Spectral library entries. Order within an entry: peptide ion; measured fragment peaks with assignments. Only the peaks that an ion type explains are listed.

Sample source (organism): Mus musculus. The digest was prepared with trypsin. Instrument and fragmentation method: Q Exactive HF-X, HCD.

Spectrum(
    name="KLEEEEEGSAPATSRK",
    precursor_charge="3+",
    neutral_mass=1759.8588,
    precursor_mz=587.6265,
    mz=np.array([129.102, 130.087, 147.113, 240.134, 259.093, 330.195, 365.715, 491.295, 562.331, 629.315, 642.362, 659.384, 730.423, 758.358, 816.893, 817.446, 874.476, 887.400, 944.418, 1013.442, 1031.453, 1084.484, 1102.490]),
    intensity=np.array([35, 10, 19, 7, 7, 69, 8, 19, 24, 6, 5, 100, 7, 13, 4, 3, 6, 6, 11, 18, 15, 6, 11]),
    ion=["y1-H2O", "y1-NH3", "y1", "int(APA)", "int(EE)", "y6 2+", "y7 2+", "y4", "y5", "b5", "y6-NH3", "y6", "y7", "b6", "y15 2+", "y8", "y9", "b7", "b8", "b9-H2O", "b9", "b10-H2O", "b10"]
)
Assignment confidence: firm, 98%

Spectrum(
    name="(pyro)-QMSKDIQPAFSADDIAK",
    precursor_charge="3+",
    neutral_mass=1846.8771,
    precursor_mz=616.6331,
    mz=np.array([129.102, 147.113, 200.139, 201.123, 573.228, 632.321, 686.319, 719.351, 814.374, 866.427, 982.465, 1034.517]),
    intensity=np.array([58, 37, 100, 22, 14, 12, 17, 33, 25, 32, 5, 13]),
    ion=["y1-H2O", "y1", "y2-H2O", "y2-NH3", "b5", "y6", "b6", "y7", "b7", "y8", "b9", "y10"]
)
Assignment confidence: firm, 99%

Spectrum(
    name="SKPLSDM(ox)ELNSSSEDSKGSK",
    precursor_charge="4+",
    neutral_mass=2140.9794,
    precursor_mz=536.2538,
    mz=np.array([216.134, 291.167, 413.204, 419.203, 611.283, 621.323, 628.338, 689.281, 750.359, 837.394, 904.409, 924.425, 1011.457, 1108.474, 1125.495]),
    intensity=np.array([100, 44, 42, 37, 33, 54, 85, 62, 49, 94, 88, 73, 47, 11, 22]),
    ion=["b2", "y3", "int(PLSD)", "y8 2+", "y12-NH3 2+", "y6", "b6", "int(PLSDM(ox)E)", "y7", "y8", "b8", "y9", "y10", "y11-NH3", "y11"]
)
Assignment confidence: firm, 99%

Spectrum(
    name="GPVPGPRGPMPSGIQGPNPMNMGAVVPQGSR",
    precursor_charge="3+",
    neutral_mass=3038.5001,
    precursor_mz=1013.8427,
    mz=np.array([212.104, 226.119, 226.156, 254.151, 319.174, 343.141, 447.229, 474.187, 527.260, 544.284, 643.351, 672.333, 742.427, 813.451, 848.929, 861.426, 870.480, 946.500, 1001.521, 1115.561, 1246.611, 1300.678, 1343.656, 1428.742, 1485.758, 1554.759, 1611.765, 1696.862]),
    intensity=np.array([10, 6, 8, 7, 4, 7, 3, 2, 5, 100, 29, 15, 16, 10, 9, 6, 47, 17, 25, 32, 7, 21, 44, 29, 19, 11, 11, 17]),
    ion=["int(PN)", "int(PQ)", "a3", "b3", "y3", "int(NPM)", "y4", "int(PMNM)", "y5-NH3", "y5", "y6", "y13 2+", "y7", "y8", "b18 2+", "y17-H2O 2+", "y9", "b10", "y10", "y11", "y12", "b14", "y13", "b15", "b16", "y15", "y16", "b18"]
)
Assignment confidence: firm, 99%